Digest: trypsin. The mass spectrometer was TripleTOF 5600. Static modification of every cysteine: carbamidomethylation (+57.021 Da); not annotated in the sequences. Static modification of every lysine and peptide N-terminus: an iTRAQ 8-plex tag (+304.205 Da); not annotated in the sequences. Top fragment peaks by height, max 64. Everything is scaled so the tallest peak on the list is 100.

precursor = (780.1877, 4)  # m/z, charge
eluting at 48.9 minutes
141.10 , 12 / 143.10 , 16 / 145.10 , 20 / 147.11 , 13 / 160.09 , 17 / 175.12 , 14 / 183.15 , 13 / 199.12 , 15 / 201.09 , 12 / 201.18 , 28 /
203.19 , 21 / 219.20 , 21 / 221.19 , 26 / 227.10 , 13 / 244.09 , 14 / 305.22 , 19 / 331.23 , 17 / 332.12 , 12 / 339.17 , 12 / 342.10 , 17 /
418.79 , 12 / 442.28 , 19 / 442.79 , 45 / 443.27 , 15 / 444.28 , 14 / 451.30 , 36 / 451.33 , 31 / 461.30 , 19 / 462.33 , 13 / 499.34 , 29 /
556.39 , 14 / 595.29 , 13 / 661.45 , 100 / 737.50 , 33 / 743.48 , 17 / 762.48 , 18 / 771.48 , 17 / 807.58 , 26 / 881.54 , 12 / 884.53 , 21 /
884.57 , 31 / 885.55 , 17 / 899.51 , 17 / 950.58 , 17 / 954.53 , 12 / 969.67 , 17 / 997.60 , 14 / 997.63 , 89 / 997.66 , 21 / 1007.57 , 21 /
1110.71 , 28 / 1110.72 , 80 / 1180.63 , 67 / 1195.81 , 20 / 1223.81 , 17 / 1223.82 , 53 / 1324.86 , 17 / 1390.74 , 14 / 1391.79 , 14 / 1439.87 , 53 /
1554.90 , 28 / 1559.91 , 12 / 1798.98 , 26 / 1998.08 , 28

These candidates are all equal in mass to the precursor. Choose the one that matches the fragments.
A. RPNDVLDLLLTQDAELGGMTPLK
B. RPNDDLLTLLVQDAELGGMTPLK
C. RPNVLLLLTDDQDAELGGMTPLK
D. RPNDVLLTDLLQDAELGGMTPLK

C - RPNVLLLLTDDQDAELGGMTPLK. b and y ions that find a matching peak: 7 for A, 7 for B, 15 for C and 7 for D.

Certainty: 99%
Interpreted peaks:
331.23 y3²⁺
442.79 b5²⁺
661.45 y3
743.48 a4
771.48 b4
884.57 b5
899.51 b13²⁺
950.58 y6
997.66 b6
1007.57 y7
1110.72 b7
1195.81 a8
1223.82 b8
1324.86 b9
1439.87 b10
1554.90 b11
1998.08 b15